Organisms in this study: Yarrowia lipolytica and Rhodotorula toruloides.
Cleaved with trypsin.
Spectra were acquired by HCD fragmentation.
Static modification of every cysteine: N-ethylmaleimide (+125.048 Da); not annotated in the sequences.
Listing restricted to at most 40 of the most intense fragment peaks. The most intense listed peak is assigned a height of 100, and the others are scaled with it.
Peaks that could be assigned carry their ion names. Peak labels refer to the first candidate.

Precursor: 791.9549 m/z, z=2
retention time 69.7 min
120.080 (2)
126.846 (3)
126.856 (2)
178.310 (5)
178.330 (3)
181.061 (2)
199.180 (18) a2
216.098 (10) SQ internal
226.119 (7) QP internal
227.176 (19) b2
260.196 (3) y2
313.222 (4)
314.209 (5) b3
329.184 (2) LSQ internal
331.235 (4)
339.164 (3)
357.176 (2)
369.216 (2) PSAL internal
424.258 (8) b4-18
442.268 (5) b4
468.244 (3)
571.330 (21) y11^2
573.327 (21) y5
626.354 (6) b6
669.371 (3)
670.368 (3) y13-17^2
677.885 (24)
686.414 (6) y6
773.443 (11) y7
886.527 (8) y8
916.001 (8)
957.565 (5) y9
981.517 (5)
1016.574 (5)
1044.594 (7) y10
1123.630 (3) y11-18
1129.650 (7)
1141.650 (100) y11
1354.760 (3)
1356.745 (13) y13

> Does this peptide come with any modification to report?
None.

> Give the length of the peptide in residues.
15 amino acid residues.

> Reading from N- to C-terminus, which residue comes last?
Lysine, i.e. K.

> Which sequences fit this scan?
LLSQPSALSLPSEIK
Chance of being right: 99%
Next best: n/a

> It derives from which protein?
Phosphatidylethanolamine-binding protein PEBP (AAT19DRAFT_8718, A0A2T0AI50, Rhodotorula toruloides), residues 296 to 310 (shared; other genes: 1).

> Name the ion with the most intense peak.
Identity of m/z 1141.650: y11 - the last 11 residues (PSALSLPSEIK), charge 1+.